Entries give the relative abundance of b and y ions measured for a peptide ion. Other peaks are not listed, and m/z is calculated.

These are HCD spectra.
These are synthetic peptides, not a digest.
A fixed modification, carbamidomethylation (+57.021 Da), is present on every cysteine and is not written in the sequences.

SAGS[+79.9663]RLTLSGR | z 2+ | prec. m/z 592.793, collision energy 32
(401.748, 999) <y7^2>
(646.388, 979) <y6>
(533.304, 839) <y5>
(175.119, 729) <y1>
(432.257, 490) <y4>
(319.172, 450) <y3>
(159.076, 430) <b2>
(232.140, 240) <y2>
(549.277, 130) <y10^2>
(216.098, 110) <b3>
(866.413, 80) <b8>
(652.281, 70) <b6>

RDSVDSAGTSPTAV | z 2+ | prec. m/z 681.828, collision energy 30
(976.433, 999) <b10>
(387.224, 549) <y4>
(889.401, 320) <b9>
(731.332, 170) <b7>
(189.123, 160) <y2>
(1174.533, 160) <b12>
(788.353, 130) <b8>
(573.263, 120) <b5>
(474.256, 80) <y5>
(587.770, 70) <b12^2>
(445.204, 60) <b9^2>
(290.171, 40) <y3>
(458.236, 40) <b4>
(660.295, 40) <b6>
(1245.571, 40) <b13>
(118.086, 30) <y1>

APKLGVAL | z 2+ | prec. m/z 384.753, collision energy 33
(132.102, 999) <y1>
(566.366, 709) <b6>
(203.139, 460) <y2>
(637.403, 220) <b7>
(349.234, 210) <y7^2>
(600.408, 190) <y6>
(467.298, 150) <b5>
(169.097, 120) <b2>
(297.192, 120) <b3>
(697.461, 110) <y7>
(410.276, 100) <b4>
(472.313, 30) <y5>
(283.687, 20) <b6^2>

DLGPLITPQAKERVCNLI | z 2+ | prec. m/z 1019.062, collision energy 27
(905.006, 999) <y16^2>
(1327.715, 999) <y11>
(876.495, 799) <y15^2>
(961.548, 799) <y17^2>
(1428.763, 599) <y12>
(496.277, 500) <b5>
(609.361, 500) <b6>
(953.514, 500) <b17^2>
(710.408, 400) <b7>
(664.361, 200) <y11^2>
(714.885, 200) <y12^2>
(771.427, 200) <y13^2>
(896.972, 200) <b16^2>
(383.193, 100) <b4>
(774.429, 100) <y6>
(839.951, 100) <b15^2>
(903.472, 100) <y7>

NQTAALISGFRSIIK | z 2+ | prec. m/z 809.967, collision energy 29
(907.536, 999) <y8>
(243.109, 889) <b2>
(1020.620, 779) <y9>
(1204.741, 629) <y11>
(1133.704, 569) <y10>
(1275.778, 460) <y12>
(1376.826, 440) <y13>
(486.231, 410) <b5>
(599.315, 400) <b6>
(820.504, 380) <y7>
(260.197, 300) <y2>
(688.917, 300) <y13^2>
(147.113, 290) <y1>
(1359.738, 250) <b13>
(344.156, 240) <b3>
(1472.822, 160) <b14>
(752.946, 150) <y14^2>
(623.831, 120) <b12^2>
(638.393, 110) <y12^2>
(712.399, 100) <b7>
(415.194, 50) <b4>
(616.414, 50) <y5>
(736.915, 50) <b14^2>
(460.313, 30) <y4>
(799.431, 30) <b8>